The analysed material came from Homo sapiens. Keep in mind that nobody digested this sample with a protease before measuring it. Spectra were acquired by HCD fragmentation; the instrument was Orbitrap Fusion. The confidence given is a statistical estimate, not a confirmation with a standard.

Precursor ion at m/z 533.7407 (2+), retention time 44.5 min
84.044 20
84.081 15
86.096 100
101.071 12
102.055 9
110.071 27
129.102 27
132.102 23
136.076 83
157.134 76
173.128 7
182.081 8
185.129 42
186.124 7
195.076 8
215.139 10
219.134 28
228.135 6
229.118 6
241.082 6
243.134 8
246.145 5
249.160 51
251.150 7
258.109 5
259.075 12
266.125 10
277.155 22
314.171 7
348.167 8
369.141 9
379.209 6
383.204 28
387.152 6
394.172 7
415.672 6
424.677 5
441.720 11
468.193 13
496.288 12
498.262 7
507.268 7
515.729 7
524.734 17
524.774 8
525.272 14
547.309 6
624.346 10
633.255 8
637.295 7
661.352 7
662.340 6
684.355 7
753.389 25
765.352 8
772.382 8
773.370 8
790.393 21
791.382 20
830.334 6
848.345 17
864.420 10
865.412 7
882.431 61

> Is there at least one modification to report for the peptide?
Yes. Mods: oxidation on M2.

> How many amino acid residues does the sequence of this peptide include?
9 residues.

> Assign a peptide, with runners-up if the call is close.
QM(ox)IDESQSL (confidence 85%)

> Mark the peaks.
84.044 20 imm(E-H2O)
84.081 15 ?
86.096 100 imm(L/I)
101.071 12 a_1
102.055 9 imm(E)
110.071 27 ?
129.102 27 ?
132.102 23 y_1
136.076 83 ?
157.134 76 ?
173.128 7 ?
182.081 8 ?
185.129 42 ?
186.124 7 ?
195.076 8 ?
215.139 10 ?
219.134 28 y_2
228.135 6 ?
229.118 6 ?
241.082 6 ?
243.134 8 ?
246.145 5 ?
249.160 51 ?
251.150 7 ?
258.109 5 ?
259.075 12 b_2-NH3
266.125 10 ?
277.155 22 ?
314.171 7 ?
348.167 8 ?
369.141 9 ?
379.209 6 ?
383.204 28 ?
387.152 6 ?
394.172 7 ?
415.672 6 ?
424.677 5 ?
441.720 11 ?
468.193 13 ?
496.288 12 ?
498.262 7 ?
507.268 7 ?
515.729 7 ?
524.734 17 prec-H2O++
524.774 8 ?
525.272 14 ?
547.309 6 ?
624.346 10 ?
633.255 8 b_5
637.295 7 ?
661.352 7 ?
662.340 6 ?
684.355 7 ?
753.389 25 ?
765.352 8 ?
772.382 8 ?
773.370 8 y_7-H2O
790.393 21 ?
791.382 20 y_7
830.334 6 b_7-H2O
848.345 17 b_7
864.420 10 ?
865.412 7 ?
882.431 61 ?
Apparently also in the isolation window: ALEEQLHQV (2+), giving 185.129: b_2, 246.145: y_2, 314.171: b_3, 383.204: y_3, 496.288: y_4, 624.346: y_5, 684.355: b_6, 753.389: y_6, 882.431: y_7